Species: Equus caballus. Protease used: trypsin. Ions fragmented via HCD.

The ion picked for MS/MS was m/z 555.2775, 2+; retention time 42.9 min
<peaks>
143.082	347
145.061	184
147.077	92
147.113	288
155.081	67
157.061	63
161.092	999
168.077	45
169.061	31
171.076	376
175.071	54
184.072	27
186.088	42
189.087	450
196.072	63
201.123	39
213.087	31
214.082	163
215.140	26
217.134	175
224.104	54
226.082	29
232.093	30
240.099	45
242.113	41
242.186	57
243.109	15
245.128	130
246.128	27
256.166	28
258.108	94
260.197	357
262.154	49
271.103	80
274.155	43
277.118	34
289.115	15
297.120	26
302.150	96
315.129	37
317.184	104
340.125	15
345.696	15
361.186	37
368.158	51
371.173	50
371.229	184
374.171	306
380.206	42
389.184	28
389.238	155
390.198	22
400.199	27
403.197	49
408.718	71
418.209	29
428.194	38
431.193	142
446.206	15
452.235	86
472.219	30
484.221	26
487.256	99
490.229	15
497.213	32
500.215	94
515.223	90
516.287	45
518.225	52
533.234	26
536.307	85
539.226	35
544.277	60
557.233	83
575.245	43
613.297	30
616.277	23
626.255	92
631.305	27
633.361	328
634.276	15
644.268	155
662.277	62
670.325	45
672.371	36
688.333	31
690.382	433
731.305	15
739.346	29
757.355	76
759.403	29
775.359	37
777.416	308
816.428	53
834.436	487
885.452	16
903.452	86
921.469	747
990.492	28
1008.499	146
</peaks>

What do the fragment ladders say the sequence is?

Converting the precursor at m/z 555.2775 (2+) to neutral mass gives 1108.540 Da.

y series, reading in from the C-terminus, initial value water plus a proton (19.018):
y1 147.113: +128.095 = K
y2 260.197: +113.084 = L/I
y3 389.238: +129.041 = E
y4 536.307: +147.069 = F
y5 633.361: +97.054 = P
y6 690.382: +57.021 = G
y7 777.416: +87.034 = S
y8 834.436: +57.020 = G
y9 921.469: +87.033 = S
y10 1008.499: +87.030 = S
Gap from the last y ion to MH+: 101.05 = T

Peptide match TSSGSGPFELK; calc. mass 1108.540 Da. The ladders do not distinguish L from I.

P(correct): 0.99
Marked peaks:
y1 +K	147.113
y2 +L	260.197
y3 +E	389.238
y4 +F	536.307
y5 +P	633.361
y5²⁺	317.184
y6 +G	690.382
y6²⁺	345.696
y7 +S	777.416
y8 +G	834.436
y9 +S	921.469
y10 +S	1008.499
b2 +TS	189.087
y2-H2O	242.186
y3-H2O	371.229
y6-H2O	672.371
y7-H2O	759.403
y7-H2O²⁺	380.206
y8-H2O	816.428
y8-H2O²⁺	408.718
y9-H2O	903.452
y9-H2O²⁺	452.235
y10-H2O	990.492
b2-H2O	171.076
b3-H2O	258.108
b4-H2O	315.129
a2	161.092
int SG	145.061
int SS-CO	147.077
int GP	155.081
int SS-H2O	157.061
int SS	175.071
int SSG-H2O	214.082
int PF-CO	217.134
int SGP-H2O	224.104
int SSG	232.093
int SGP	242.113
int PF	245.128
int FE	277.118
int SGSG	289.115
int GPF	302.150
int PFE	374.171
int SGPF	389.184
int GPFE	431.193
int PFEL	487.256